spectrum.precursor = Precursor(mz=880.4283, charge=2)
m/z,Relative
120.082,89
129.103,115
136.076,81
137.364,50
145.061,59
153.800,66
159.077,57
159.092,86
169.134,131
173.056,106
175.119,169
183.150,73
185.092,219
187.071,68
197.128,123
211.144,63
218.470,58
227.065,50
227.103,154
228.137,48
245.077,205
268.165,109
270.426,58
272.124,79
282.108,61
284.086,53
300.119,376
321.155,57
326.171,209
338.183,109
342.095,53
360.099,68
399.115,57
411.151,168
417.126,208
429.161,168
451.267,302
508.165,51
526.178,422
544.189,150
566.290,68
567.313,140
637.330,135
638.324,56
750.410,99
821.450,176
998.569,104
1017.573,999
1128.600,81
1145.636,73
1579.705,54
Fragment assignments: 175.119: y(1) +R, 338.183: y(2) +Y, 451.267: y(3) +I, 566.290: y(4) +D, 637.330: y(5) +A, 750.410: y(6) +L, 821.450: y(7) +A, 1017.573: y(9) +PV, 1145.636: y(10) +Q, 185.092: b(2) +[+27.9949]-VG, 300.119: b(3) +D, 429.161: b(4) +E, 544.189: b(5) +D, 321.155: y(2)-NH3, 1128.600: y(10)-NH3, 282.108: b(3)-H2O, 411.151: b(4)-H2O, 526.178: b(5)-H2O, 272.124: a(3), 145.061: internal GD-CO, 159.077: internal DA-CO, 169.134: internal PV-CO, 173.056: internal GD, 187.071: internal DA, 197.128: internal PV, 227.065: internal DE-H2O, 245.077: internal DE, 268.165: internal PVA, 417.126: internal GDED, 567.313: internal PVALAD, 136.076: immonium Y
Sequence: [+27.9949]-VGDEDAQPVALADIYR (fairly confident, 85%)
Theoretical neutral mass: 1758.8424 Da; Precursor mass error: -0.2 ppm; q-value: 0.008; Neutral mass: 1758.842 Da; Residues the ladder does not order: V1-G2, P8-V9

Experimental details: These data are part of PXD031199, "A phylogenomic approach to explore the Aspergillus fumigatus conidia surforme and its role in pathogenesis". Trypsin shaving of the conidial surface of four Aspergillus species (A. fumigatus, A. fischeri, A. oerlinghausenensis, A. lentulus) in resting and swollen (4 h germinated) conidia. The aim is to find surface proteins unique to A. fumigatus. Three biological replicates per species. Sample details: material: conidial surface peptides (trypsin shaving); medium: potato dextrose agar. For digestion, trypsin was used. Mass spectrometer used: Q Exactive HF.